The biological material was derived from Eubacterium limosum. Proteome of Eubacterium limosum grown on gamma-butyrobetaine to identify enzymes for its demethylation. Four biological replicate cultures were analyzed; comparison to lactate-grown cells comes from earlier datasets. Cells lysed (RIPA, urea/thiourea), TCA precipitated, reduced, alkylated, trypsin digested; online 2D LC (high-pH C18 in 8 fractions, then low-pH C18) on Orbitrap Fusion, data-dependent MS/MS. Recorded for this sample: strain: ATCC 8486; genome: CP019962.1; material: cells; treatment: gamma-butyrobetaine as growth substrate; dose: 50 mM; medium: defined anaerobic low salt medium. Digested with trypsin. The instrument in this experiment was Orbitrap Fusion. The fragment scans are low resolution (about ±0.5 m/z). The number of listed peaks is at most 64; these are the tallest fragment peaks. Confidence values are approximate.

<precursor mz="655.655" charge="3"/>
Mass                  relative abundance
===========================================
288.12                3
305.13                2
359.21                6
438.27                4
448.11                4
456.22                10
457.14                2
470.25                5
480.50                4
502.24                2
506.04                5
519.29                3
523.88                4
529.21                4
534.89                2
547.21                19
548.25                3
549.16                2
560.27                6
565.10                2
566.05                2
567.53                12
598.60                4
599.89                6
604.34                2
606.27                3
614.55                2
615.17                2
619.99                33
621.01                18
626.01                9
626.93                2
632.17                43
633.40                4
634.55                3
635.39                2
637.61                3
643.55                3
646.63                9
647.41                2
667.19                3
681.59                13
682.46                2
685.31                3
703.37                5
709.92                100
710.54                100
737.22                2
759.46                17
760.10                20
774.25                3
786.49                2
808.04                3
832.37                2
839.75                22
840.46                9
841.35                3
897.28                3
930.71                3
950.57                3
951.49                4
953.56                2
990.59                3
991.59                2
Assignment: DGDC[Carbamidomethyl]VGVESSGLRPTLFR
Estimated confidence: very high
Next best: none
Elemental formula: C82H133N25O29S | Share of listed intensity explained: 43% | Bond coverage: 6 of 17 | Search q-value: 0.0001 | Neutral mass: 1963.943 Da
Interpreted peaks: 288.12: b3, 448.11: b4, 529.21: b5-H2O, 547.21: b5, 548.25: b5 M+1, 567.53: y10^2, 604.34: b6, 632.17: y11^2, 681.59: y12^2, 685.31: b7-H2O, 703.37: b7, 709.92: y13^2, 759.46: y14^2, 832.37: b8, 839.75: y15^2